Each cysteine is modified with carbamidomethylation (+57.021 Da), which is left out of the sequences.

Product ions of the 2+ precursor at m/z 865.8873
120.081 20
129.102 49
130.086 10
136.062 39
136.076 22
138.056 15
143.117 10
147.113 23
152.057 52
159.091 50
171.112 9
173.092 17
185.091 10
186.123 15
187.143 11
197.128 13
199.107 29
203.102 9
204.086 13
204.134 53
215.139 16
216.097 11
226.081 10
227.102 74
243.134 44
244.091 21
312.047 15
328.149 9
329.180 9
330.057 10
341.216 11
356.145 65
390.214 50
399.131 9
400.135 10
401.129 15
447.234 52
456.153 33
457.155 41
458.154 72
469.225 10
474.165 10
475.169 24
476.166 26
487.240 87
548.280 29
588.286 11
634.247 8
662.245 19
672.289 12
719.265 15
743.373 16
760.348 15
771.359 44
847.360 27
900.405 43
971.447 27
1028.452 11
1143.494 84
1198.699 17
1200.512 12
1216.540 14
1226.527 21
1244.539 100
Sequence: REEGEAVEAGDTPEEL (0.90)
PTMs: none; Explained intensity: 37%; Backbone bonds with an ion: 7 of 15; Source protein: Tyrosine-protein phosphatase non-receptor type 23 (Ptpn23, Q6PB44); Location: 733-748; Observed mass: 1729.760 Da
Fragment ions: y4 = 487.240 | y5 = 588.286 | y7 = 760.348 | b6 = 672.289 | b7 = 771.359 | b8 = 900.405 | b9 = 971.447 | b10 = 1028.452 | b11 = 1143.494 | b12 = 1244.539 | y2-18 = 243.134 | y4-18 = 469.225 | b12-18 = 1226.527 | a7 = 743.373 | a12 = 1216.540 | internal AGD = 244.091 | internal TPE = 328.149 | internal PEE = 356.145

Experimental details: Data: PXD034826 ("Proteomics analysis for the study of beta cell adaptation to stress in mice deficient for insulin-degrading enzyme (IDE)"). Organism(s): Mus musculus. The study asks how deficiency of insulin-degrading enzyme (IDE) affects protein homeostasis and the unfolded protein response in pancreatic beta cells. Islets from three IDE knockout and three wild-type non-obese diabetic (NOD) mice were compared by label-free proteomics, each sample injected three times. Sample details: strain: NOD; material: pancreatic islets. The protease used was trypsin. Acquisition was done on timsTOF. Fragment m/z values are singly charged equivalents where a charge could be assigned, and as recorded otherwise.